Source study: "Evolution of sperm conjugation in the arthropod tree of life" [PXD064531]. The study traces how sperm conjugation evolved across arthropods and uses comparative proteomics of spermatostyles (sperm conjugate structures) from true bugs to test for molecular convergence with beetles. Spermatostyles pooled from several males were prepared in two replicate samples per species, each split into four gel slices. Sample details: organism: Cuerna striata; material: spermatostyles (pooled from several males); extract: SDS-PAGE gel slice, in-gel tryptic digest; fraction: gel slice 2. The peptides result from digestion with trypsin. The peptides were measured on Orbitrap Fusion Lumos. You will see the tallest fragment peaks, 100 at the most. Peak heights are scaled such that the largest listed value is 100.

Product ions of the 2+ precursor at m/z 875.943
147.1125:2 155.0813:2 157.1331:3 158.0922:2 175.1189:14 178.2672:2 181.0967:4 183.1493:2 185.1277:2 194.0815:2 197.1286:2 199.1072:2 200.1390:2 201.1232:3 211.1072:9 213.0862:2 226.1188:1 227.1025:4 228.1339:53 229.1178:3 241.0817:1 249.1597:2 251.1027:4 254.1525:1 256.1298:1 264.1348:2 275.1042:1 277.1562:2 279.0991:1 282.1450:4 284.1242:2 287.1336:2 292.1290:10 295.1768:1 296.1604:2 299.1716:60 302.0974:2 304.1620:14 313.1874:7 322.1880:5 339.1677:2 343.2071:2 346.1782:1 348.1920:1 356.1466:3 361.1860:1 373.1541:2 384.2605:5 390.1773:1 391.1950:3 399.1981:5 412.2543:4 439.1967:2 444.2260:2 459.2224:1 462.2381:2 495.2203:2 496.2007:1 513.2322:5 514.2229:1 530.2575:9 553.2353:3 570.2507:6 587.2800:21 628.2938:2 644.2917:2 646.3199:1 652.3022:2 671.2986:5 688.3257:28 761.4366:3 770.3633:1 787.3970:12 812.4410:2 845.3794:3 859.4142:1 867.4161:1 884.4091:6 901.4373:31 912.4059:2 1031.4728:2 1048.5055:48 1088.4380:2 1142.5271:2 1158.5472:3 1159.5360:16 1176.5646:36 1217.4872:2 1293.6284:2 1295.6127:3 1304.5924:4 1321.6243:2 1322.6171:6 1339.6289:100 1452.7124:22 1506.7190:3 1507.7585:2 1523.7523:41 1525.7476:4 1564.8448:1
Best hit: VQAIYQFNVTGPEER
Match confidence: 0.99
PTMs: none
Cleavages seen: 12 of 14
From protein: Hydroxysteroid dehydrogenase-like protein 2 (g.34319, A0A1B6GCD4)
Residues the ladder does not order: V1-Q2, P12-E13
Marked peaks: 175.1189 [y1 +R], 304.1620 [y2 +E], 530.2575 [y4 +PE], 587.2800 [y5 +G], 688.3257 [y6 +T], 787.3970 [y7 +V], 901.4373 [y8 +N], 1048.5055 [y9 +F], 1176.5646 [y10 +Q], 1339.6289 [y11 +Y], 1452.7124 [y12 +I], 1523.7523 [y13 +A], 228.1339 [b2 +VQ], 299.1716 [b3 +A], 412.2543 [b4 +I], 158.0922 [y1-NH3], 287.1336 [y2-NH3], 513.2322 [y4-NH3], 570.2507 [y5-NH3], 671.2986 [y6-NH3], 770.3633 [y7-NH3], 884.4091 [y8-NH3], 1031.4728 [y9-NH3], 1158.5472 [y10-H2O], 1159.5360 [y10-NH3], 1321.6243 [y11-H2O], 1506.7190 [y13-NH3], 211.1072 [b2-NH3], 282.1450 [b3-NH3], 200.1390 [a2], 384.2605 [a4], 155.0813 [int(GP)], 157.1331 [int(AI-CO)], 185.1277 [int(AI)], 199.1072 [int(PE-CO)], 201.1232 [int(VT)], 227.1025 [int(PE)], 249.1597 [int(IY-CO)], 256.1298 [int(TGP)], 264.1348 [int(YQ-CO)], 277.1562 [int(IY)], 284.1242 [int(GPE)], 292.1290 [int(YQ)], 313.1874 [int(QAI)], 348.1920 [int(AIY)], 356.1466 [int(PEE)], 361.1860 [int(FNV)], 390.1773 [int(QFN)], 439.1967 [int(YQF)], 462.2381 [int(FNVT)]